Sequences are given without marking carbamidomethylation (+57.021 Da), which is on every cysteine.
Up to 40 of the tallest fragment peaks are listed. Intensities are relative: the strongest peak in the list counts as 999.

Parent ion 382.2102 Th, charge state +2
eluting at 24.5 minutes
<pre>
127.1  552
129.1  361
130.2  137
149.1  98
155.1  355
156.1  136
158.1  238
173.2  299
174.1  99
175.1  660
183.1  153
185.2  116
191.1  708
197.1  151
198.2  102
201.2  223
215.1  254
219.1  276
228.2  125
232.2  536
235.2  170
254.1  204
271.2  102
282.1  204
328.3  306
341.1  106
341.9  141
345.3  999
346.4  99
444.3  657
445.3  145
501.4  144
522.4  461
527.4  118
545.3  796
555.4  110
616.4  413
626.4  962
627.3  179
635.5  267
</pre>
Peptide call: M[Oxidation]ATVLGR [very strong]
Elemental formula: C31H58N10O10S | Calculated monoisotopic mass: 762.4058 Da | Mass error: +0.0 ppm | Intensity explained: 46% | Cleavages seen: 6 of 6 | Protein: 3-oxoacyl-[acyl-carrier-protein] synthase 2 (MSMEG_4328, A0R0B5) | Protein positions: 85-91 | Species: Mycolicibacterium smegmatis | Observed mass: 762.406 Da
Annotated peaks: 175.1 -> y1 | 191.1 -> a2 | 215.1 -> y2-NH3 | 219.1 -> b2 | 232.2 -> y2 | 345.3 -> y3 | 444.3 -> y4 | 445.3 -> y4 isotope | 527.4 -> y5-H2O | 545.3 -> y5 | 616.4 -> y6

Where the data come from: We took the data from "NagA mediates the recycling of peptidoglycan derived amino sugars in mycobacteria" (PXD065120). Organism of origin: Mycolicibacterium smegmatis. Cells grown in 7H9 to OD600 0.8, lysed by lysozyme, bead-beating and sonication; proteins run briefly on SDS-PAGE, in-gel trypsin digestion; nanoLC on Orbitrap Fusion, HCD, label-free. Conditions of this sample: material: whole cells; medium: Middlebrook 7H9; time: mid-exponential phase (OD600 0.8); genotype: wild type. Proteins were cut into peptides with trypsin. Data acquired on Orbitrap Fusion. Low-resolution MS/MS; allow 0.5 m/z on fragment masses.